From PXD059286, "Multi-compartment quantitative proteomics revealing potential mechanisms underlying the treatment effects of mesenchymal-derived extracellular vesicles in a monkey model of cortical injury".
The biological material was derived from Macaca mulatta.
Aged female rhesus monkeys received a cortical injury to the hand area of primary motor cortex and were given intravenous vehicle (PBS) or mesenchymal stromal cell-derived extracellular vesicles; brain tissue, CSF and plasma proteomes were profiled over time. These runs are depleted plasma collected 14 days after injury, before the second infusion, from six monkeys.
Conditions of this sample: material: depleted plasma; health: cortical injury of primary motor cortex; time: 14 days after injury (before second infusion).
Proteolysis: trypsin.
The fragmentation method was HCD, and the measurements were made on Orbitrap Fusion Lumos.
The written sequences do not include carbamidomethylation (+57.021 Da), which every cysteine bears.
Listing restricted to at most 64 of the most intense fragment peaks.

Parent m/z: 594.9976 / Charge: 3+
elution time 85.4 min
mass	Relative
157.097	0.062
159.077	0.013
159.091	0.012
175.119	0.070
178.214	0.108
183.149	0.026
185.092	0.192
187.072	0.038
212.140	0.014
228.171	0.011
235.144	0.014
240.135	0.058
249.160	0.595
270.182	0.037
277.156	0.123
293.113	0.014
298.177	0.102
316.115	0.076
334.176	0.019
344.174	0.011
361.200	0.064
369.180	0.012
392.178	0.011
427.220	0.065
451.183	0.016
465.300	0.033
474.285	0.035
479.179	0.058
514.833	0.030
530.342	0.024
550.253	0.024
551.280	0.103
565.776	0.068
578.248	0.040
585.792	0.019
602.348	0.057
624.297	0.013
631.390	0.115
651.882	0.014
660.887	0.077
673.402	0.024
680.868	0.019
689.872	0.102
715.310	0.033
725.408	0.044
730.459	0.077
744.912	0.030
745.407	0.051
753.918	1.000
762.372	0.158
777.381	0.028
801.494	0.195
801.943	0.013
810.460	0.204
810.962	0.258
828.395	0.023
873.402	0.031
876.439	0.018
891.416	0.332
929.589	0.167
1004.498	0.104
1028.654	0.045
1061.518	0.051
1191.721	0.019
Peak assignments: y4 (530.342), y5 (631.390), y6 (730.459), y7 (801.494), y8 (929.589), y8^2 (465.300), y9 (1028.654), y9^2 (514.833), y10 (1191.721), y11^2 (660.887), y12^2 (725.408), y13^2 (753.918), y14^2 (810.460), b2 (277.156), b3 (334.176), y11-H2O^2 (651.882), y13-H2O^2 (744.912), y13-NH3^2 (745.407), y14-NH3^2 (801.943), a2 (249.160), int. GE-CO (159.077), int. GE (187.072), int. VK (228.171), int. EY (293.113), int. GEE (316.115), int. GEEY (479.179), y14^2 isotope (810.962)
Proposed peptide: YLGEEYVKAVTNLRK
How sure: 99%
Modified residues: none; Molecular formula: C81H131N21O24; Monoisotopic mass: 1781.9676 Da; Explained intensity: 61%; Observed mass: 1781.971 Da